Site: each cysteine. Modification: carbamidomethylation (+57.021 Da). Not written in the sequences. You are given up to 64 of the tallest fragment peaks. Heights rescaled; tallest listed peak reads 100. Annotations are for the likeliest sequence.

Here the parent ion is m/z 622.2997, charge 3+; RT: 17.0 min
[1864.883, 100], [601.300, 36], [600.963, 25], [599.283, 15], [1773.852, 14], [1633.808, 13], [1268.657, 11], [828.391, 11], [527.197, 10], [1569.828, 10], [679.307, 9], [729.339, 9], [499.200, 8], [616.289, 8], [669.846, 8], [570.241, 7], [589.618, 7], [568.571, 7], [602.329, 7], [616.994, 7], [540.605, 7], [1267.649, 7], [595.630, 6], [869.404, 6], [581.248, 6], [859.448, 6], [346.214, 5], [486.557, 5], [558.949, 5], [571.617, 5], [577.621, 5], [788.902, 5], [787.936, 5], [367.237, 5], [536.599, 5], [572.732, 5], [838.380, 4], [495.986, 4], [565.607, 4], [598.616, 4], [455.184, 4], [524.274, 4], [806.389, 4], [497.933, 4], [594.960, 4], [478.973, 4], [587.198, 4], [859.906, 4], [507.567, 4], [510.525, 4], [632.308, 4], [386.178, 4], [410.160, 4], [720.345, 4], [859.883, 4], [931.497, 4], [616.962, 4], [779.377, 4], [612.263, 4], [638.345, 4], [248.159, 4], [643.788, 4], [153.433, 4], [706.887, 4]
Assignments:
m/z 248.159: y2 +TK
m/z 1267.649: y10
m/z 669.846: y11++ +A
m/z 788.902: y13++ +TH
m/z 1633.808: y14 +G
m/z 598.616: y15+++ +C
m/z 527.197: b5
m/z 581.248: b10++
m/z 679.307: b12++ +PV
m/z 859.883: b15++ +YPT
m/z 572.732: b10-NH3++
m/z 600.963: prec-CH4SO+++
m/z 616.289: prec-H2O+++
m/z 1864.883: prec
m/z 601.300: prec-CH4SO+++ isotope
Ranked matches:
- ACGTHAPYM(ox)RPVYPTK | 90%
Theoretical neutral mass: 1863.8760 Da | Matched intensity: 47% | Bond coverage: 9 of 15 | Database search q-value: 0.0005 | Protein match: Ectonucleotide pyrophosphatase/phosphodiesterase 2 (enpp2, A0A8C7RPN8) | Protein positions: 186-201 | Stretches of unproven order: T4-H5, P7-R10, P11-V12, Y13-P14

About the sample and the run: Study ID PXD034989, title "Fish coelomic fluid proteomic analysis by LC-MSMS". For digestion, trypsin was used. Spectra from timsTOF Pro.